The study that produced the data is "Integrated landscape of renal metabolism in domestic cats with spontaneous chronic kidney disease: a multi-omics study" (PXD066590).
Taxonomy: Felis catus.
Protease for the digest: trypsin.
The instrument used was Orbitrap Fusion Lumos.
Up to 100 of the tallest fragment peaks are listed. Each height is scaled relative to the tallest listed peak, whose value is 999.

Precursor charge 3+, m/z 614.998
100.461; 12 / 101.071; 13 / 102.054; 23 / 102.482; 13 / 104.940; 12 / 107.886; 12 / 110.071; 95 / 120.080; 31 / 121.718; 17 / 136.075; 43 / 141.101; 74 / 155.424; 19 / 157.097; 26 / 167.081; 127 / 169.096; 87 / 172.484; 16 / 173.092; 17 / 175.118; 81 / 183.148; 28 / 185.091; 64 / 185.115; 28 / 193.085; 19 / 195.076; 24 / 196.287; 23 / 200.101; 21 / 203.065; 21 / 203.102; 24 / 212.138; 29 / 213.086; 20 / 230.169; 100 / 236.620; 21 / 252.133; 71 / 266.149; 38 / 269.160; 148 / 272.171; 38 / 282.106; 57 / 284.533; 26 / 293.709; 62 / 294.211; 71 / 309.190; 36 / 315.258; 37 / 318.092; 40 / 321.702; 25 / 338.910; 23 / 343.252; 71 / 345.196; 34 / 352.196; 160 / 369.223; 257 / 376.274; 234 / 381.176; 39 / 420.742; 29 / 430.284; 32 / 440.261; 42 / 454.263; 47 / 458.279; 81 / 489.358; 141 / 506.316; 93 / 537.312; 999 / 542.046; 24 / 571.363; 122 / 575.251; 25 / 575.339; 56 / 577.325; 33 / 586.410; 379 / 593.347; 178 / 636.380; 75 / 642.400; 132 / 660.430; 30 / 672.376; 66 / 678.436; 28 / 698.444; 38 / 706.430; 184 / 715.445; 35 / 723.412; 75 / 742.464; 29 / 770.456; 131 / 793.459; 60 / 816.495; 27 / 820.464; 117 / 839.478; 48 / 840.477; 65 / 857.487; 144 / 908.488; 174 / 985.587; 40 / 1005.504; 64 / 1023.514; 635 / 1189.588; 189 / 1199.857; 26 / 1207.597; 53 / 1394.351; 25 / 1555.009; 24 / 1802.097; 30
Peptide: (tmt)-IYSLSDDPSVPAPPR
Assignment confidence: 0.99
Calculated monoisotopic mass: 1841.9726 Da; Bonds covered: 14 of 14; Organism: Felis catus; Order not fixed by the main ion series: none
Matched peaks:
175.118,y1
272.171,y2
369.223,y3
185.115,y3²⁺
440.261,y4
537.312,y5
269.160,y5²⁺
636.380,y6
723.412,y7
820.464,y8
343.252,b1
506.316,b2
593.347,b3
706.430,b4
793.459,b5
908.488,b6
1023.514,b7
1207.597,b9
352.196,y3-NH3
575.339,b3-H2O
1005.504,b7-H2O
1189.588,b9-H2O
315.258,a1
678.436,a4
141.101,internal PA-CO
157.097,internal PS-CO
167.081,internal PS-H2O
169.096,internal PA
185.091,internal PS
203.065,internal SD
213.086,internal DP
266.149,internal PAP
318.092,internal SDD
136.075,imm. Y
230.169,whole tag